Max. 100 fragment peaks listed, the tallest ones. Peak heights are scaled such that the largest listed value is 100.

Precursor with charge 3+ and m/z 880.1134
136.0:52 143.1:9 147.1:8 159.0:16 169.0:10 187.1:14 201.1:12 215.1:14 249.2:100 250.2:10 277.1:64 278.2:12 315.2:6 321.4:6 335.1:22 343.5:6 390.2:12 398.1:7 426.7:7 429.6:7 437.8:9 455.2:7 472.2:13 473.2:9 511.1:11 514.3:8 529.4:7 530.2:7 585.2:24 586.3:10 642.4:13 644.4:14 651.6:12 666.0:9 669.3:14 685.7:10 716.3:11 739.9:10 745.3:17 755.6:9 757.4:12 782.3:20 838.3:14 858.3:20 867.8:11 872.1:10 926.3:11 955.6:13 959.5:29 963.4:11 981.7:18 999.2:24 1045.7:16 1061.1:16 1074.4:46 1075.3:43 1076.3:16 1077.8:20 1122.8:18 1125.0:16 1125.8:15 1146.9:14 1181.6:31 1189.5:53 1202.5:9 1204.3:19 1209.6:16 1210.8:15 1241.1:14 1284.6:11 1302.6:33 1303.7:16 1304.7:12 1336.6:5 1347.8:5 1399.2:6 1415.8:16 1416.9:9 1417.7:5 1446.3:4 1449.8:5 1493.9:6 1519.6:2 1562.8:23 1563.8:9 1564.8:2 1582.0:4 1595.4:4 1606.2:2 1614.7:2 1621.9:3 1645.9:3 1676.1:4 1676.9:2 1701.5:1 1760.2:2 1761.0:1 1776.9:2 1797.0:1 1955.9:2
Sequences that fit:
- YILTGEGAGTIFIIDDTTGDIHSTK - confident, 99%
Formula: C117H184N28O41 | Calculated mass: 2637.3174 Da | Precursor error: +0.4 ppm | Share of listed intensity explained: 52% | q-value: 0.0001 | Precursor neutral mass: 2637.318 Da
Fragment matches: 249.2 a2, 277.1 b2, 1189.5 y11, 136.0 Y immonium, 1074.4 y10, 1302.6 y12, 1181.6 y23^2, 959.5 y9, 585.2 y5, 1562.8 y14, 335.1 y3, 858.3 y8, 981.7 y19^2, 1303.7 y12 13C, 1125.0 y22^2, 1415.8 y13, 669.3 b13^2, 838.3 y15^2, 472.2 y4, 651.6 y12^2, 390.2 b3, 757.4 y7, 963.4 b10, 716.3 b7-18 or b14-18^2, 586.3 y5 13C, 1416.9 y13 13C, 1563.8 y14 13C, 147.1 y1, 455.2 y4-17, 429.6 y8^2, 1336.6 b13, 1449.8 b14, 1564.8 b15, 1776.9 y16

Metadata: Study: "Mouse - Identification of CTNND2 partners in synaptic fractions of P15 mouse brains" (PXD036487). The biological source of the sample is Mus musculus. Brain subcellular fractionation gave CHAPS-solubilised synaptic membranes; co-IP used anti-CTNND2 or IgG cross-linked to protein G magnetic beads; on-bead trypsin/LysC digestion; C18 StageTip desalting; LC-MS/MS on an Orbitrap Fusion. Sample conditions: strain: Swiss; material: brain synaptic membrane fraction; time: postnatal day 15. For digestion, trypsin was used. Acquisition details: instrument Orbitrap Fusion, fragmentation HCD. Fragments were measured at unit resolution, so match them within 0.5 m/z.